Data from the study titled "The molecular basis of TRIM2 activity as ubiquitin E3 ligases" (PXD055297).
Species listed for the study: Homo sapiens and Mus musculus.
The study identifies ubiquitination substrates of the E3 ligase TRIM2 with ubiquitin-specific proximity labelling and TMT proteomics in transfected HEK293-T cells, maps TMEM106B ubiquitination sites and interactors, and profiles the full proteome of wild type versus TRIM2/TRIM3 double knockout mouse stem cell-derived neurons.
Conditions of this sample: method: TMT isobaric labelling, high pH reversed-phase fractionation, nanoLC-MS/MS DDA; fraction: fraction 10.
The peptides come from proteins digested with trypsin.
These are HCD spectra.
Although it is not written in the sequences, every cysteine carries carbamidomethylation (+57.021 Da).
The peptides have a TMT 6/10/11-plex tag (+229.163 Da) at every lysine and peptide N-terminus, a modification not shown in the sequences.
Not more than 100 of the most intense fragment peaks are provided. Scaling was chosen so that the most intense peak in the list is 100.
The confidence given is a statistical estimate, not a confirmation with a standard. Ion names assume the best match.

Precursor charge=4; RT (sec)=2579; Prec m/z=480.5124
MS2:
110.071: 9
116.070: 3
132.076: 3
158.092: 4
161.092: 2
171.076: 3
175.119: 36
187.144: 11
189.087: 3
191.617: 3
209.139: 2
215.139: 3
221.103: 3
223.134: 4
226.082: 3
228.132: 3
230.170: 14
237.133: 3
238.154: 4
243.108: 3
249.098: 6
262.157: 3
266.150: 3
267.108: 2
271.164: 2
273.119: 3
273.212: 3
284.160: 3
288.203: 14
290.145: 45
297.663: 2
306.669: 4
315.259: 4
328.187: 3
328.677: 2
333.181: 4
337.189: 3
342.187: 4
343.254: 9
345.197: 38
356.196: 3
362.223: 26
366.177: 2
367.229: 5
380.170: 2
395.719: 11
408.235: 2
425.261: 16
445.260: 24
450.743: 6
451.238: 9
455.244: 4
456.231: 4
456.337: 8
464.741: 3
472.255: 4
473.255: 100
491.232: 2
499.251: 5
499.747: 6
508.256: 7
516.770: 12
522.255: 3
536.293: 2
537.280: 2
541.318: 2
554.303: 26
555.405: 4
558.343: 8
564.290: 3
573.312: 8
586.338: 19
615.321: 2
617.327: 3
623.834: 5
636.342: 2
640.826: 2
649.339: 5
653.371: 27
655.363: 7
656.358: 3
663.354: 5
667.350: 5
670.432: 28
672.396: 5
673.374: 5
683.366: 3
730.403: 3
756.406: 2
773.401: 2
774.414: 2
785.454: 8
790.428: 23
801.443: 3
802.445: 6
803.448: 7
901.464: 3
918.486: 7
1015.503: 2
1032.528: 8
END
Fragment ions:
* 175.119 = y1 +R
* 288.203 = y2 +L
* 425.261 = y3 +H
* 554.303 = y4 +E
* 653.371 = y5 +V
* 790.428 = y6 +H
* 395.719 = y6 2+
* 918.486 = y7 +Q
* 1032.528 = y8 +N
* 516.770 = y8 2+
* 573.312 = y9 2+ +L
* 623.834 = y10 2+ +T
* 667.350 = y11 2+ +S
* 345.197 = b1 +D
* 473.255 = b2 +Q
* 586.338 = b3 +L
* 673.374 = b4 +S
* 774.414 = b5 +T
* 683.366 = b10 2+
* 158.092 = y1-NH3
* 408.235 = y3-NH3
* 536.293 = y4-H2O
* 537.280 = y4-NH3
* 636.342 = y5-NH3
* 773.401 = y6-NH3
* 901.464 = y7-NH3
* 450.743 = y7-H2O 2+
* 451.238 = y7-NH3 2+
* 1015.503 = y8-NH3
* 508.256 = y8-NH3 2+
* 615.321 = y10-NH3 2+
* 455.244 = b2-H2O
* 456.231 = b2-NH3
* 655.363 = b4-H2O
* 756.406 = b5-H2O
* 445.260 = a2
* 558.343 = a3
* 161.092 = internal-ST-CO
* 171.076 = internal-ST-H2O
* 187.144 = internal-TL-CO
* 189.087 = internal-ST
* 209.139 = internal-HV-CO
* 215.139 = internal-TL
* 228.132 = internal-LN
* 237.133 = internal-HV
* 243.108 = internal-NQ
* 249.098 = internal-EH-H2O
* 267.108 = internal-EH
* 366.177 = internal-HVE
* 110.071 = Imm-H
* 230.170 = whole tag
Best hit: DQLSTLNQHVEHLR
Match confidence: 0.99
Next best: n/a
Mods: only the fixed ones | Calculated monoisotopic mass: 1918.0224 Da | Precursor mass error: -1.0 ppm | Cleavages seen: 13 of 13 | Source protein: Undifferentiated embryonic cell transcription factor 1 (Utf1, Q6J1H4) | Position in protein: 296-309 | Species: Mus musculus | Measured neutral mass: 1918.020 Da